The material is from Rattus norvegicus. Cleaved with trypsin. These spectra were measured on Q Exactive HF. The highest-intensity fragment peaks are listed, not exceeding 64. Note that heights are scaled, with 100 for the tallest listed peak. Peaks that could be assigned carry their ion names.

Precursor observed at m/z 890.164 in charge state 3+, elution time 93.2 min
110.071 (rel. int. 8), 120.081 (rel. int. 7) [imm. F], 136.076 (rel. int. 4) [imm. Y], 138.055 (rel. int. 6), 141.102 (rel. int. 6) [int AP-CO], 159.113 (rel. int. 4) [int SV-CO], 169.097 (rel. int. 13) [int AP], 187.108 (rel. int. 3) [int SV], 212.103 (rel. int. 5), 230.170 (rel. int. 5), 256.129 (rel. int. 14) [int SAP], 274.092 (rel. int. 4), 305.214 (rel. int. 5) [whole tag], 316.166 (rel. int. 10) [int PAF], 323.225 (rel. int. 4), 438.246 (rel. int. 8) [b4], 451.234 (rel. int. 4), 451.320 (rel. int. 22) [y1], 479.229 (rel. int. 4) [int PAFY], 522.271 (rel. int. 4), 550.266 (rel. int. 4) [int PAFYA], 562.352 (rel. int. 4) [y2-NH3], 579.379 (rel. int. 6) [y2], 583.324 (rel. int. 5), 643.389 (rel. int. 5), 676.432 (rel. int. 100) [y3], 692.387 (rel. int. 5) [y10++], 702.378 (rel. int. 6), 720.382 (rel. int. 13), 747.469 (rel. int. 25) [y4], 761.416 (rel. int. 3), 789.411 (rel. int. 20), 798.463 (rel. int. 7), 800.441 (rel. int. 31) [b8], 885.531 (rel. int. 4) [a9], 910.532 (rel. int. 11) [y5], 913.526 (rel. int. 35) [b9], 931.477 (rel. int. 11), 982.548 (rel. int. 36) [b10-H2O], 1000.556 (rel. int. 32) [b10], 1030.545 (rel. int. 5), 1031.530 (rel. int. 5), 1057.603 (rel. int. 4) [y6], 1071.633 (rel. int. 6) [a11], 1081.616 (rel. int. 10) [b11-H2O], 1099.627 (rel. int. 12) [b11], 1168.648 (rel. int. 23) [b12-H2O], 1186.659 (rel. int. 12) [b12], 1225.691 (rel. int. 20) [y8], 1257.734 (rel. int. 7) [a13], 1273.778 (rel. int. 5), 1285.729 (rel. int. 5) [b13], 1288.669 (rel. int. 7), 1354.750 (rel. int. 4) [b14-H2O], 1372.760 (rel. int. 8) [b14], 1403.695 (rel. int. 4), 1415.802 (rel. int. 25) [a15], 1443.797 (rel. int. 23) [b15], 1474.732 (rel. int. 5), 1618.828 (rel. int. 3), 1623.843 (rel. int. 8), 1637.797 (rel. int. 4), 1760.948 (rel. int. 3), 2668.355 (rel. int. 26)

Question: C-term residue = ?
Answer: It is lysine (K).

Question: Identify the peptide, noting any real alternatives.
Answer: (+42.01)-AAPRPPPAISVSVSAPAFYAPQK(+304.21)
ID confidence: confident, 99%
Apparently also in the isolation window: (+304.21)-MFHPNVYADGSIC(+57.02)LDILQNR (3+, m/z 889.78): b2 583.32, y5 643.39, b3 720.38, b5 931.48, b6 1030.55, y8 1031.53, y11 1288.67, y12 1403.70, y13 1474.73, y14 1637.80